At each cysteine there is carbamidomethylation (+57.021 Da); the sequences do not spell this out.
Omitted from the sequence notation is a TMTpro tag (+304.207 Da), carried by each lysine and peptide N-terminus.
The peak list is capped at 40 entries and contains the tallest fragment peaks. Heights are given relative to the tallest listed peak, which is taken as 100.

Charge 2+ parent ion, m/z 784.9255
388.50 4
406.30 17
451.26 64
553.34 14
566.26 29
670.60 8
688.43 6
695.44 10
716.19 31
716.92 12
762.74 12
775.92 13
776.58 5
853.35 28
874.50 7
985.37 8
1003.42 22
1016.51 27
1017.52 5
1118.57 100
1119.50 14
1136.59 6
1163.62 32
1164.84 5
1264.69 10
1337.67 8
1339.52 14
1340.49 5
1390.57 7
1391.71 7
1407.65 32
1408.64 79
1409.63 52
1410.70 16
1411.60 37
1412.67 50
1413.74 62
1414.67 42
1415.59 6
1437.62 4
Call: TFYASEDK (confident, 99%)
Molecular formula: C59[13C]14H111N11[15N]4O22; Explained intensity: 47%; Bond coverage: 6 of 7; Termini: one end was not made by the enzyme
Fragment matches: y1 451.26, y2 566.26, y3 695.44, y5 853.35, y6 1016.51, y7 1163.62, b1 406.30, b2 553.34, b3 716.19, b5 874.50, b6 1003.42, b7 1118.57, b6-H2O 985.37, a3 688.43, prec-H2O^2 775.92, y6 13C 1017.52, b7 13C 1119.50

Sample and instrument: The sample analysed here came from Mus musculus. Sample details: material: liver; mixed channels: liver from 8 mouse strains (129S1/SvImJ, A/J, C57BL/6J, CAST/EiJ, NOD/ShiLtJ, NZO/HlLtJ, PWK/PhJ, WSB/EiJ). The enzyme used for digestion was trypsin. Acquisition details: instrument Orbitrap Eclipse, fragmentation CID. MS2 resolution: low (0.5 m/z tolerance).